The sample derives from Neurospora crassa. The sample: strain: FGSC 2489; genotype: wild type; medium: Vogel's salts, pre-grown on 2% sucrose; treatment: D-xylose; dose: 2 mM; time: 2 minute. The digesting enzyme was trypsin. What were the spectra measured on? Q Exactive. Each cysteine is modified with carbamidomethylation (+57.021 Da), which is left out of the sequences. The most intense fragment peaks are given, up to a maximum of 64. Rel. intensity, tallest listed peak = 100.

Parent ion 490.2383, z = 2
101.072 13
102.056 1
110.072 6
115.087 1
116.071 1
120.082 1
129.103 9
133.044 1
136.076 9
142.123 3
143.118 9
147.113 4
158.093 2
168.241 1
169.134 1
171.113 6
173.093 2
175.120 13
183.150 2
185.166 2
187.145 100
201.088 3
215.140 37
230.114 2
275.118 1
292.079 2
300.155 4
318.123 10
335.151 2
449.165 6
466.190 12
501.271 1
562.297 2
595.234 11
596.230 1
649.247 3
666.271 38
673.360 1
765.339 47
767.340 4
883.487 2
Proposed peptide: TLVAEMCR
Certainty: 99%
Modified residues: only the fixed ones
Molecular formula: C39H70N12O13S2
Error: -0.6 ppm
Intensity explained: 82%
Bond coverage: 6 of 7
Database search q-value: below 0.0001
Protein's organism: Neurospora crassa
Measured neutral mass: 978.462 Da
Stretches of unproven order: T1-L2
Peak labels: 175.120 y1, 335.151 y2, 466.190 y3, 595.234 y4, 666.271 y5, 765.339 y6, 215.140 b2, 158.093 y1-NH3, 318.123 y2-NH3, 449.165 y3-NH3, 649.247 y5-NH3, 187.145 a2, 143.118 internal-VA-CO, 171.113 internal-VA, 173.093 internal-AE-CO, 201.088 internal-AE, 292.079 internal-MC, 300.155 internal-VAE, 102.056 imm(E), 133.044 imm(C(cam))